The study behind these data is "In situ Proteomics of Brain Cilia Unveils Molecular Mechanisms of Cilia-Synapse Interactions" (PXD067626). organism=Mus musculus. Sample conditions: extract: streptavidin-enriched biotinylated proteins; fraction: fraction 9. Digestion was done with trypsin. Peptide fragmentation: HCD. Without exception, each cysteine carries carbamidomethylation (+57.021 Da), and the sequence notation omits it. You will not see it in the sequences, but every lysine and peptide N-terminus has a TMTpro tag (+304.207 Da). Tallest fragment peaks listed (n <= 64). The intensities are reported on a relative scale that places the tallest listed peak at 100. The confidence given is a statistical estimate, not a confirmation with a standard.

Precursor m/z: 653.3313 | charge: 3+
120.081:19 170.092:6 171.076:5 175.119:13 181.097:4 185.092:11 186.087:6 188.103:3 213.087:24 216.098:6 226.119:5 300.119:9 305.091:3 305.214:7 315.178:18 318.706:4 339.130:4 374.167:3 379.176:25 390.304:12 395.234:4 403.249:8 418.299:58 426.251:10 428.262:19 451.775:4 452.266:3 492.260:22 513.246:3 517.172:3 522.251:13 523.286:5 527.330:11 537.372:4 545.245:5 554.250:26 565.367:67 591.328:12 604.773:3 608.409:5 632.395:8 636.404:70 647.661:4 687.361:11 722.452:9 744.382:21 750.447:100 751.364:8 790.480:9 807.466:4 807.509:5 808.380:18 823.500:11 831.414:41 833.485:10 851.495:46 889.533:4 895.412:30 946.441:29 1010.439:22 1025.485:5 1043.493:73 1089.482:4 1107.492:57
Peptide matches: {"IFANTPDSGCVLGM(+15.99)R": 0.99}
Mods: oxidation on M14
Monoisotopic mass: 1956.9722 Da
Explained intensity: 90%
Source protein: ATP-dependent 6-phosphofructokinase, muscle type (Pfkm, P47857)
Location: 700-714
Species: Mus musculus
Neutral mass: 1956.972 Da
Order not shown by the fragments: G13-M14
Peak identities: 120.081 imm. F; 175.119 y1; 185.092 internal PD-28; 186.087 internal AN; 188.103 internal NT-28; 213.087 internal PD; 216.098 internal NT; 300.119 internal PDS; 305.091 internal SGC; 305.214 cleaved tag; 315.178 y3-64; 379.176 y3; 390.304 a1; 418.299 b1; 428.262 y4-64; 492.260 y4; 517.172 internal PDSGC; 522.251 y10-64(2+); 527.330 y5-64; 537.372 a2; 545.245 y10-18(2+); 554.250 y10(2+); 565.367 b2; 591.328 y5; 604.773 y11(2+); 608.409 a3; 636.404 b3; 647.661 precursor-17(3+); 687.361 y6-64; 722.452 a4; 744.382 y7-64; 750.447 b4; 751.364 y6; 808.380 y7; 823.500 a5; 831.414 y8-64; 833.485 b5-18; 851.495 b5; 895.412 y8; 946.441 y9-64; 1010.439 y9; 1043.493 y10-64; 1089.482 y10-18; 1107.492 y10